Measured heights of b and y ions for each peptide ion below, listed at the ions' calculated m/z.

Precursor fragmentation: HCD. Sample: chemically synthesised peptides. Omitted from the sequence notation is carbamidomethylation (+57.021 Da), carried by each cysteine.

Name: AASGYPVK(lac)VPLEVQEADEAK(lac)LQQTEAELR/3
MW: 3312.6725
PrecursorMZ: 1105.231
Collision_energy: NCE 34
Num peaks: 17
175.1190 36 y1
288.2030 62 y2
417.2456 15 y3
450.1983 24 b5
488.2827 30 y4
617.3253 28 y5
718.3730 43 y6
846.4316 63 y7
846.4356 63 b8
945.5040 41 b9
974.4902 84 y8
1087.5742 100 y9
1287.6903 57 y10
1358.7274 27 y11
1487.7700 23 y12
1602.7970 20 y13
1673.8341 17 y14

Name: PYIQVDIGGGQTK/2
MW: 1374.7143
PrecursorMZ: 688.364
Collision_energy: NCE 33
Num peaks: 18
147.1128 13 y1
248.1605 8 y2
261.1234 100 b2
374.2074 22 b3
376.2191 3 y3
433.2405 7 y4
490.2620 12 y5
501.7644 1 y10(2+)
502.2660 19 b4
547.2834 42 y6
601.3344 5 b5
660.3675 33 y7
716.3614 7 b6
775.3945 47 y8
874.4629 44 y9
1002.5214 43 y10
1115.6055 46 y11
1278.6688 11 y12

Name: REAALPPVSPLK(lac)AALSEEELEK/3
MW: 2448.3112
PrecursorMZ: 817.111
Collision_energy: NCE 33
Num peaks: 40
147.1128 13 y1
271.1583 1 b5(2+)
276.1554 9 y2
319.6847 23 b6(2+)
357.1881 2 b3
368.2110 6 b7(2+)
389.2395 13 y3
417.7452 2 b8(2+)
428.2252 4 b4
461.2613 2 b9(2+)
509.7876 5 b10(2+)
518.2820 9 y4
541.3093 100 b5
566.3297 2 b11(2+)
638.3621 5 b6
647.3246 11 y5
659.8405 1 y11(2+)
666.3877 14 b12(2+)
701.9062 13 b13(2+)
716.3825 2 y12(2+)
737.4248 12 b14(2+)
764.9089 13 y13(2+)
776.3672 13 y6
793.9669 2 b15(2+)
808.4249 1 y14(2+)
834.4832 34 b8
863.3993 45 y7
921.5153 63 b9
955.0118 8 y17(2+)
976.4833 30 y8
1047.5204 42 y9
1118.5576 55 y10
1131.6521 20 b11
1318.6737 20 y11
1331.7682 4 b12
1402.8053 1 b13
1431.7577 4 y12
1473.8424 2 b14
1528.8104 10 y13
1615.8425 5 y14

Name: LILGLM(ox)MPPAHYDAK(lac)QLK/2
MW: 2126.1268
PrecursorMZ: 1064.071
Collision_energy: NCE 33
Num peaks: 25
147.1128 5 y1
227.1754 16 b2
260.1969 8 y2
340.2595 2 b3
388.2554 5 y3
397.2809 19 b4
510.3650 8 b5
588.3715 4 y4
657.4004 7 b6
659.4086 13 y5
670.3539 37 y11(2+)
735.8741 3 y12(2+)
774.4356 10 y6
788.4409 4 b7
809.3918 4 y13(2+)
894.4446 5 y15(2+)
937.4989 10 y7
950.9866 5 y16(2+)
1074.5579 11 y8
1145.5950 9 y9
1242.6477 24 y10
1339.7004 100 y11
1470.7410 16 y12
1617.7764 6 y13
1787.8818 3 y15

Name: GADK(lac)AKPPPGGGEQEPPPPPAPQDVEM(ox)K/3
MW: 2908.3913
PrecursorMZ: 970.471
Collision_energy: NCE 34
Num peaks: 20
294.1482 21 y2
423.1908 14 y3
444.2089 23 b4
515.2460 62 b5
515.7473 28 y9(2+)
522.2592 16 y4
564.2737 80 y10(2+)
612.8001 100 y11(2+)
661.3265 78 y12(2+)
709.8528 78 y13(2+)
837.4465 20 b8
862.3975 49 y7
1030.4874 54 y9
1127.5402 88 y10
1224.5929 92 y11
1234.6062 21 b13
1321.6456 47 y12
1362.6648 25 b14
1418.6985 41 y13
1491.7074 98 b15

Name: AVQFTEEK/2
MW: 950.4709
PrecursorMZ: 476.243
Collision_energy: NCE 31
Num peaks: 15
147.1128 33 y1
171.1128 98 b2
253.6265 3 y4(2+)
276.1554 46 y2
299.1714 24 b3
327.1607 4 y5(2+)
391.1900 13 y6(2+)
405.1980 14 y3
440.7242 2 y7(2+)
446.2398 6 b4
506.2457 42 y4
653.3141 87 y5
676.3301 11 b6
781.3727 100 y6
880.4411 5 y7

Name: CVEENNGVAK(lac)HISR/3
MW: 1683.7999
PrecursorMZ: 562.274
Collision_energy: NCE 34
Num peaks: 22
175.1190 19 y1
256.6506 6 y4(2+)
262.1510 25 y2
356.7086 7 y5(2+)
375.2350 24 y3
392.2272 10 y6(2+)
441.7614 4 y7(2+)
470.2722 9 y8(2+)
512.2939 55 y4
527.2936 6 y9(2+)
584.3151 8 y10(2+)
632.2344 2 b5
648.8364 4 y11(2+)
712.4100 37 y5
713.3577 9 y12(2+)
762.8919 2 y13(2+)
783.4471 100 y6
882.5156 14 y7
939.5370 29 y8
1053.5800 12 y9
1167.6229 10 y10
1296.6655 1 y11

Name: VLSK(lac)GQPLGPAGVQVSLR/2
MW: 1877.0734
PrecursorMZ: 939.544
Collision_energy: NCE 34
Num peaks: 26
175.1190 6 y1
213.1598 6 b2
288.2030 2 y2
300.1918 1 b3
375.2350 5 y3
463.7745 1 y9(2+)
474.3035 3 y4
492.2853 1 y10(2+)
500.3079 2 b4
557.3293 1 b5
597.3537 5 y12(2+)
602.3621 6 y5
685.3879 3 b6
701.4304 1 y6
758.4519 6 y7
829.4890 2 y8
895.5247 1 b8
926.5418 18 y9
983.5632 30 y10
1096.6473 6 y11
1177.6576 1 b12
1193.7001 100 y12
1321.7587 4 y13
1378.7802 20 y14
1578.8962 1 y15
1665.9282 2 y16

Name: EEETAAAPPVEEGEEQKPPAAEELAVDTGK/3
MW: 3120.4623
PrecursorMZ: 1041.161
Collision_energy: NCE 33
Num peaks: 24
147.1128 4 y1
204.1343 7 y2
259.0925 26 b2
305.1819 21 y3
388.1351 10 b3
420.2089 24 y4
489.1827 3 b4
519.2773 12 y5
560.2198 5 b5
590.3144 15 y6
631.2570 11 b6
649.3353 9 y13(2+)
702.2941 8 b7
703.3985 6 y7
961.4836 4 y9
1032.5208 13 y10
1124.5106 28 b11
1162.0686 8 y22(2+)
1200.6107 13 y12
1210.5950 100 y23(2+)
1246.1135 8 y24(2+)
1297.6635 76 y13
1425.7584 6 y14
1553.8170 4 y15

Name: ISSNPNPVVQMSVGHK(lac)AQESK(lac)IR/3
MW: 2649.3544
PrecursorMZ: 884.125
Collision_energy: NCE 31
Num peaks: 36
175.1190 23 y1
201.1234 41 b2
288.1554 6 b3
288.2030 3 y2
402.1983 15 b4
488.3191 5 y3
499.2511 3 b5
575.3511 11 y4
613.2940 11 b6
620.8359 3 y9(2+)
649.3466 14 y10(2+)
698.8808 4 y11(2+)
710.3468 4 b7
807.9171 11 y13(2+)
809.4152 5 b8
832.4523 7 y6
871.9464 14 y14(2+)
903.4894 18 y7
921.4805 36 y15(2+)
971.0148 8 y16(2+)
1019.5411 100 y17(2+)
1036.5422 1 b10
1076.5626 18 y18(2+)
1103.6055 13 y8
1125.0890 61 y19(2+)
1182.0867 1 b21(2+)
1182.1105 1 y20(2+)
1225.6265 9 y21(2+)
1240.6644 3 y9
1297.6859 20 y10
1396.7543 2 y11
1410.7046 1 b14
1483.7864 12 y12
1614.8268 7 y13
1742.8854 1 y14
1841.9539 2 y15

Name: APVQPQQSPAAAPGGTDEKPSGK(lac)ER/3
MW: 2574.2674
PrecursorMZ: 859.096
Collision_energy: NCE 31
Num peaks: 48
169.0972 32 b2
175.1190 9 y1
268.1656 19 b3
304.1616 2 y2
373.1956 3 y6(2+)
396.2242 62 b4
437.2431 4 y7(2+)
501.7644 4 y8(2+)
559.2778 2 y9(2+)
561.2991 2 y4
609.8017 1 y10(2+)
621.3355 2 b6
638.3124 2 y11(2+)
648.3311 5 y5
666.8231 3 y12(2+)
715.3495 100 y13(2+)
745.3839 68 y6
749.3940 4 b7
750.8681 17 y14(2+)
786.3867 6 y15(2+)
821.9052 2 y16(2+)
836.4261 15 b8
870.4316 26 y17(2+)
873.4789 11 y7
913.9476 14 y18(2+)
933.4789 1 b9
964.4791 1 b20(2+)
977.9769 6 y19(2+)
1002.5214 15 y8
1004.5160 10 b10
1042.0061 4 y20(2+)
1075.5531 9 b11
1090.5326 53 y21(2+)
1117.5483 7 y9
1146.5902 26 b12
1204.0961 2 y23(2+)
1218.5961 2 y10
1275.6176 2 y11
1332.6390 8 y12
1357.6859 1 b15
1429.6918 43 y13
1500.7289 8 y14
1571.7660 2 y15
1642.8031 1 y16
1702.8031 1 b18
1739.8558 2 y17
1826.8879 1 y18
1954.9465 1 y19

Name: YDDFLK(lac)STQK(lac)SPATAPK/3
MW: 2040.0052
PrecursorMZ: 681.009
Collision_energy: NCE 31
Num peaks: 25
147.1128 59 y1
244.1656 74 y2
279.0975 19 b2
292.6738 21 y6(2+)
315.2027 33 y3
394.1245 35 b3
416.2504 13 y4
427.7002 4 b6(2+)
436.2478 1 y8(2+)
500.2771 8 y9(2+)
541.1929 13 b4
550.8010 44 y10(2+)
584.3402 74 y6
594.3170 9 y11(2+)
654.2770 15 b5
671.3723 100 y7
694.3750 5 y12(2+)
729.3434 12 b11(2+)
854.3931 8 b6
863.9122 3 b14(2+)
871.4883 35 y8
941.4251 7 b7
999.5469 16 y9
1100.5946 12 y10
1187.6266 9 y11